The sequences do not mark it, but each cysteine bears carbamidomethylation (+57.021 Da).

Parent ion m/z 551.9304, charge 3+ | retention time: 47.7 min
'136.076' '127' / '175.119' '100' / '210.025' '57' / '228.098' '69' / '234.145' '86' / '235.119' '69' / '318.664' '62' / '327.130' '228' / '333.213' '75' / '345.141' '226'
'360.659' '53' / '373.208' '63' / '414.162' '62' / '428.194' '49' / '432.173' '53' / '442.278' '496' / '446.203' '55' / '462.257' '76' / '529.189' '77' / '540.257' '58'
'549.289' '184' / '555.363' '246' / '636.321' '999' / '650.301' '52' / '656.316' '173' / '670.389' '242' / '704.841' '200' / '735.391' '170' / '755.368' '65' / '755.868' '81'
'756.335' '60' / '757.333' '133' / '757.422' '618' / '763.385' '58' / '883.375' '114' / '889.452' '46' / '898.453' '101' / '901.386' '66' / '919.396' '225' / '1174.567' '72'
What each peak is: 636.321 [y6] | 919.396 [b8] | 704.841 [y12 2+] | 549.289 [y5] | 656.316 [y11 2+] | 735.391 [y7] | 136.076 [Y immonium] | 898.453 [y8] | 234.145 [y2] | 755.868 [y13 2+ isotope] | 462.257 [y4] | 333.213 [y3] | 1174.567 [y10] | 228.098 [b3-H2O] | 235.119 [PH internal] | 901.386 [b8-H2O] | 755.368 [y13 2+] | 318.664 [y6 2+] | 756.335 [b7]
Peptide: GSTPHFEYVSSEVSK
P(correct): 0.99
Modifications: none
Calculated mass: 1652.7682 Da
Precursor error: +0.7 ppm
Backbone bonds with an ion: 11 of 14
Measured neutral mass: 1652.769 Da

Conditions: organism=Dehalococcoides mccartyi CBDB1. Experimental condition: strain: CBDB1; material: cells; medium: carbonate-buffered synthetic medium with acetate, hydrogen and 1,2,3-trichlorobenzene. The digest was prepared with trypsin.